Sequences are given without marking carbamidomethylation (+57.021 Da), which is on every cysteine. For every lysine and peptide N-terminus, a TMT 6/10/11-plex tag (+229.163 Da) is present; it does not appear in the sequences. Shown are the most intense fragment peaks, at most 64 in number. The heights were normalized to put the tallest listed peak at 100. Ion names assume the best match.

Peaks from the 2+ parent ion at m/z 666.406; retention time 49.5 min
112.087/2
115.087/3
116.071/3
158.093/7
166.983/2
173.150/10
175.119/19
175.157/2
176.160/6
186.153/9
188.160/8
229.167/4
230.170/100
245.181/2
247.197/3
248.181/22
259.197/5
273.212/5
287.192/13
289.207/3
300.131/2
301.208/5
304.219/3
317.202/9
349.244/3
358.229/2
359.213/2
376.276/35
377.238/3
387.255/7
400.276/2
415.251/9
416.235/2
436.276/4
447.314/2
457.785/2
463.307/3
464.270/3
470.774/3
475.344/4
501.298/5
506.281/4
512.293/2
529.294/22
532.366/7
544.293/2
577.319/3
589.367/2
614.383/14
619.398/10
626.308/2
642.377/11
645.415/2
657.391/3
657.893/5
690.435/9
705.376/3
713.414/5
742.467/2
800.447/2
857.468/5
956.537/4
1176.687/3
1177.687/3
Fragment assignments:
| m/z | ion |
|---|---|
| 376.276 | y1 +K |
| 475.344 | y2 +V |
| 532.366 | y3 +G |
| 619.398 | y4 +S |
| 690.435 | y5 +A |
| 287.192 | b1 +G |
| 415.251 | b2 +Q |
| 529.294 | b3 +N |
| 642.377 | b4 +I |
| 713.414 | b5 +A |
| 800.447 | b6 +S |
| 857.468 | b7 +G |
| 956.537 | b8 +V |
| 259.197 | a1 |
| 387.255 | a2 |
| 501.298 | a3 |
| 614.383 | a4 |
| 657.893 | precursor-NH3^2+ |
| 230.170 | intact tag |
Leading candidate: GQNIASGVK
Match probability: 99%
Alternative assignments: n/a
Mods: only the fixed ones
Monoisotopic mass: 1330.7974 Da
Explained intensity: 58%
Bond coverage: 8 of 8
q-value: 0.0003
Protein match: NAD-dependent epimerase/dehydratase domain-containing protein (EMIHUDRAFT_108568, R1DY53)
Organism: Emiliania huxleyi
Neutral mass: 1330.797 Da
Stretches of unproven order: none

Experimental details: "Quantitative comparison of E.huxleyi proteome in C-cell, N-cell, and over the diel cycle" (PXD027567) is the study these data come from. The specimen is from Emiliania huxleyi. Quantitative TMT proteomics of whole-cell Emiliania huxleyi proteome over a 24 hour light/dark cycle, and comparing calcifying C-cells with non-calcifying N-cells. The design samples time points across the diel cycle. The protease used was trypsin. Fragmentation by HCD; spectra measured on Q Exactive HF.